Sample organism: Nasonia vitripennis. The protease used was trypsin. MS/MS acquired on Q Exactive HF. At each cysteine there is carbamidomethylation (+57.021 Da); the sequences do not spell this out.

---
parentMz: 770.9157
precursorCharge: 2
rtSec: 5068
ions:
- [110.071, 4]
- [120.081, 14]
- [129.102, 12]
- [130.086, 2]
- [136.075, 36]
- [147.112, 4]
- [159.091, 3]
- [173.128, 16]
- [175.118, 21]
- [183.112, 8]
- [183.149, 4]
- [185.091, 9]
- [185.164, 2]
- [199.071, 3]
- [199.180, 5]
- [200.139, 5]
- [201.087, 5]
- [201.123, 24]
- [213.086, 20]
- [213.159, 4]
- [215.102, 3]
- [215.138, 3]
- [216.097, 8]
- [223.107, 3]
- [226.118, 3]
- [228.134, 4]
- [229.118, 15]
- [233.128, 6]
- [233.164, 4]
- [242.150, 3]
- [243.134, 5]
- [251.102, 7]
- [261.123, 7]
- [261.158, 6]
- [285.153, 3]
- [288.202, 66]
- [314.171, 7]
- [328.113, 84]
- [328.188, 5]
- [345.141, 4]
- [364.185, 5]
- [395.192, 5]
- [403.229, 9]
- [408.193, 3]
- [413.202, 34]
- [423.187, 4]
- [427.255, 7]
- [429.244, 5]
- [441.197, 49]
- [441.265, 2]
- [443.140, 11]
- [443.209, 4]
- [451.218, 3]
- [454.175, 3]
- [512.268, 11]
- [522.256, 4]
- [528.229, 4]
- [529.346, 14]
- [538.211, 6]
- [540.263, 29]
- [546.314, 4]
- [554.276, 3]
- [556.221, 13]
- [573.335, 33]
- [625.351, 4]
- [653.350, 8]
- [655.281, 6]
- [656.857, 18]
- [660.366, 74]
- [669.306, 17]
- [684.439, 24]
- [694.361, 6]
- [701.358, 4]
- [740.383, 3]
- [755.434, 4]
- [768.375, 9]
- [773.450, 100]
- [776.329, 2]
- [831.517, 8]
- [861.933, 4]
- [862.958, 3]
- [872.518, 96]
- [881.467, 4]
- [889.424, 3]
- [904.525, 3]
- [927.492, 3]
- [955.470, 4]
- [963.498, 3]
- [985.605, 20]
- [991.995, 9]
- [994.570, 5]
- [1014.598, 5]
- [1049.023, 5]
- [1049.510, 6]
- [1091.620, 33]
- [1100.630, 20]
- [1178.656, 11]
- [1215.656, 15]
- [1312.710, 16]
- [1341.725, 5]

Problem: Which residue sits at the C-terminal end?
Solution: Arginine, symbol R.

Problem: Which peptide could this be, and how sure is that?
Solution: LDPDDIVLSGIDLR (prob. 0.99)

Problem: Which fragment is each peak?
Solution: 175.12 -> y1+ | 185.09 -> int(DP-CO) | 185.16 -> int(IV-CO) | 201.12 -> a2+ | 213.09 -> int(DP) | 213.16 -> int(IV) | 229.12 -> b2+ | 288.20 -> y2+ | 328.11 -> int(DPD) | 328.19 -> int(DIV) | 403.23 -> y3+ | 413.20 -> a4+ | 423.19 -> b4-H2O+ | 441.20 -> b4+ | 443.14 -> int(DPDD) | 443.21 -> int(DDIV) | 528.23 -> a5+ | 538.21 -> b5-H2O+ | 540.26 -> int(PDDIV) | 556.22 -> b5+ | 573.34 -> y5+ | 653.35 -> int(PDDIVL) | 656.86 -> y12++ | 660.37 -> y6+ | 669.31 -> b6+ | 740.38 -> a7+ | 755.43 -> y7-H2O+ | 768.38 -> b7+ | 773.45 -> y7+ | 872.52 -> y8+ | 881.47 -> b8+ | 985.61 -> y9+ | 1100.63 -> y10+ | 1215.66 -> y11+ | 1312.71 -> y12+

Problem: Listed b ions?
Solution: b2, b4, b5, b6, b7 and b8.

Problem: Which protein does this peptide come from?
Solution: beta-N-acetylhexosaminidase (A0A7M7H8I5), residues 103 to 116 (shared; other genes: 1).

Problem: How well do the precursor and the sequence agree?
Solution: Compared with the calculated m/z (770.9145), the error amounts to +1.6 ppm.